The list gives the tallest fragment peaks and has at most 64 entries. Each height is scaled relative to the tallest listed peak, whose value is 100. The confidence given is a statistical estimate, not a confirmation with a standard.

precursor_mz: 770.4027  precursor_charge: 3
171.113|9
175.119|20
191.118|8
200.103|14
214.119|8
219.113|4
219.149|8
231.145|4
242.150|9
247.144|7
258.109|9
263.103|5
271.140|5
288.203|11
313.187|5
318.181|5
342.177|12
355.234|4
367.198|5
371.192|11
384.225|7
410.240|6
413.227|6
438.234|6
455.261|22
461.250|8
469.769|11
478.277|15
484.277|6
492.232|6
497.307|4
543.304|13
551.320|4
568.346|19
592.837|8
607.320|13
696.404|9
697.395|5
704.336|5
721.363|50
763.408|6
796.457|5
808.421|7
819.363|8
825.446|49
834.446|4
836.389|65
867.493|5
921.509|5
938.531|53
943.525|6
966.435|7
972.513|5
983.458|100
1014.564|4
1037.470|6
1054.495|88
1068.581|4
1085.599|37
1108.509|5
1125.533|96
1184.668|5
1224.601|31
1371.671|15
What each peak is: y7 983.458; y9 1125.533; y8 1054.495; y6 836.389; b9 938.531; y5 721.363; b8 825.446; b10 1085.599; y10 1224.601; b5 455.261; y1 175.119; b6 568.346; y3 478.277; y11 1371.671; int(AQ) 200.103; y4 607.320; b4 342.177; y2 288.203; int(IQE) 371.192; int(QE) 258.109; b7 696.404; int(VA) 171.113; int(QL) 242.150; y3-NH3 461.250; int(FV-CO) 219.149; y6-NH3 819.363; int(AF-CO) 191.118; b3 214.119; int(FV) 247.144; b8-NH3 808.421; y7-NH3 966.435; int(AAQL) 384.225; y7(2+) 492.232; int(LIQE) 484.277; y8-NH3 1037.470; b5-NH3 438.234; y9-NH3 1108.509; int(AAQ) 271.140; int(FD) 263.103; int(AQL) 313.187; b11 1184.668; int(FVA) 318.181; y5-NH3 704.336; b9-NH3 921.509; int(AF) 219.113; b6-NH3 551.320; b10-NH3 1068.581; int(QLI) 355.234
Leading candidate: AAAQLIQELFVAAFDNEW(kyn)LR (prob. 90%)
Formula: C106H161N27O31; Mass error: +0.5 ppm; Intensity explained: 90%; From protein: Carbamoyl dehydratase HypE (hypE, P31905); Protein positions: 30-49; Taxon: Cupriavidus necator; Residues whose order the peaks leave open: none

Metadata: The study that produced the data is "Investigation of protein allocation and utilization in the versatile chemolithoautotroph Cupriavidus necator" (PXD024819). Sample organism: Cupriavidus necator H16. Recorded for this sample: strain: H16 (DSM 428); genome: GCA_000009285.2; material: whole cells; setting: chemostat steady state; medium: minimal medium, ammonium limitation (fructose carbon source); dilution rate: 0.20 per hour. Proteolysis was carried out with trypsin. The instrument was Q Exactive HF, and the fragmentation method was HCD.